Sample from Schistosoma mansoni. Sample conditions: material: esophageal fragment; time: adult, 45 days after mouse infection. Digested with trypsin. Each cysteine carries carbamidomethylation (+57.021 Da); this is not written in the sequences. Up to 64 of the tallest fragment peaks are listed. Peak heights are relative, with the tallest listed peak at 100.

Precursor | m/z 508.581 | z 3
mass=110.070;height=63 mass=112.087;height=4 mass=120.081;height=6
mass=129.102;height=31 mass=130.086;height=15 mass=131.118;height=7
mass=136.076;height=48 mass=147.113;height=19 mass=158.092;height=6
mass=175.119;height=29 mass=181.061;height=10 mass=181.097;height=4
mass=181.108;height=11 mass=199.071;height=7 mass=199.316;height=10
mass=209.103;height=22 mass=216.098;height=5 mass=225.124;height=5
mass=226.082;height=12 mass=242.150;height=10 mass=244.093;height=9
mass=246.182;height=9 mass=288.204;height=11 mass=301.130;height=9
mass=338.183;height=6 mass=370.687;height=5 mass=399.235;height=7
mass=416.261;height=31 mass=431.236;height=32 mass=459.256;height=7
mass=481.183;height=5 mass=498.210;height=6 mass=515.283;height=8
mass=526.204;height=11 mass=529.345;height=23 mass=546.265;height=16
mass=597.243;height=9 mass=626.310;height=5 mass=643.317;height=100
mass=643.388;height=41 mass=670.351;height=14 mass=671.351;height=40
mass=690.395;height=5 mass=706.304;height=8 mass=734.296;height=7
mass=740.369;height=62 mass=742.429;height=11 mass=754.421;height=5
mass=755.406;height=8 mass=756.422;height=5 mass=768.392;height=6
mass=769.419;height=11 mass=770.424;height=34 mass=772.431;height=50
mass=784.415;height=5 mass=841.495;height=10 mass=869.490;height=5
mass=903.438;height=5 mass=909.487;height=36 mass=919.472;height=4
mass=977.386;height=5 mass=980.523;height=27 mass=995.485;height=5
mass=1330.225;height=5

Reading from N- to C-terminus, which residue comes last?
R = arginine.

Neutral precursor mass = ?
1522.721 Da, found by subtracting 1.00728 from the m/z and multiplying the difference by 3.

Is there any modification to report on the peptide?
No, none.

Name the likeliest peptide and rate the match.
ENYHAHENIQLR
Conf.: 99%

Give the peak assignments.
ion	m/z
Imm-H	110.070
Imm-R-NH3	112.087
Imm-Y	136.076
y1-NH3	158.092
y1	175.119
internal HA-CO	181.108
internal HA	209.103
a2	216.098
b2-H2O	226.082
internal IQ	242.150
b2	244.093
y2	288.204
internal YH	301.130
y3-NH3	399.235
y3	416.261
b4-H2O	526.204
y4	529.345
b5-H2O	597.243
y5	643.388
b6-H2O	734.296
y6-H2O	754.421
y6-NH3	755.406
y6	772.431
y7	909.487
b8-H2O	977.386
y8	980.523

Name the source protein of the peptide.
Spectrin beta chain (A0A3Q0KNV9), residues 490 to 501.